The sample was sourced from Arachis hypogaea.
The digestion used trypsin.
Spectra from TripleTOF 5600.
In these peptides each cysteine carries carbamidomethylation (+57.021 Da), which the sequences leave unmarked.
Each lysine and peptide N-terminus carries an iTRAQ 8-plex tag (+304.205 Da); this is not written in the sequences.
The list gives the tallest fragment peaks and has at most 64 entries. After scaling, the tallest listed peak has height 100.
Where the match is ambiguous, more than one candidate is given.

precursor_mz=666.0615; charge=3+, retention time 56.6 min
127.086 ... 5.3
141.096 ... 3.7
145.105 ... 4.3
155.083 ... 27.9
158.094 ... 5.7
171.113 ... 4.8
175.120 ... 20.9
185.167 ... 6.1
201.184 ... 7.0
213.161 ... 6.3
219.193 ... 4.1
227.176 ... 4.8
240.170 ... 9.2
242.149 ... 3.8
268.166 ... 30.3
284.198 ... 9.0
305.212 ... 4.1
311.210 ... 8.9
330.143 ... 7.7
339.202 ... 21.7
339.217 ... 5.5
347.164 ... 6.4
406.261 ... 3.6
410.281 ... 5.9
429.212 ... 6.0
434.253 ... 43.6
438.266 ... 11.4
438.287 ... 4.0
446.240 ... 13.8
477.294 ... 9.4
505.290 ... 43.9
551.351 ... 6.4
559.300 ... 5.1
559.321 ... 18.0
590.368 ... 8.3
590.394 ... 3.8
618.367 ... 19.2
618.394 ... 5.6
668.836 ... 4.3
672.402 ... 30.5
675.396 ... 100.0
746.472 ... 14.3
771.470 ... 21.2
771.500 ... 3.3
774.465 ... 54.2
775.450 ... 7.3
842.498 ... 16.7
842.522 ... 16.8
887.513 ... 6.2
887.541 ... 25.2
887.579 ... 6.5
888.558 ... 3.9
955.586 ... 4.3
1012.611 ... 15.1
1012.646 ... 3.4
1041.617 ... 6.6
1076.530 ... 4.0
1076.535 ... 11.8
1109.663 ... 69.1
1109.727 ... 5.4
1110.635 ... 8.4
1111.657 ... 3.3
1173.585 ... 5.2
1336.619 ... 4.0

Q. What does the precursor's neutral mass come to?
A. Evaluating 3 × (m/z − 1.00728) gives 1995.163 Da.

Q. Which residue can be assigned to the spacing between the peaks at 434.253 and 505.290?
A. The residue matching the gap of 71.037 is alanine (A), residue mass 71.037.

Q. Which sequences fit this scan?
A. EAIGVIPGLAVILVGDR (0.99)

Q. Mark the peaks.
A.
675.396  b4+
1109.663  y11+
774.465  b5+
505.290  b2+
434.253  b1+
672.402  y6+
268.166  int IPG
887.541  b6+
339.202  int PGLA
771.470  y7+
175.120  y1+
618.367  b3+
559.321  y5+
842.498  y8+
1012.611  y10+
746.472  y15++
446.240  y4+
477.294  a2+
284.198  int LAV
330.143  y3-NH3+
1041.617  b8+
347.164  y3+
551.351  int PGLAVI
213.161  int VI
429.212  y4-NH3+
158.094  y1-NH3+
171.113  int IG
227.176  int IL
955.586  y9+
305.212  cleaved tag
242.149  int AIG
406.261  a1+

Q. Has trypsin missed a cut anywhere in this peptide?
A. No, none.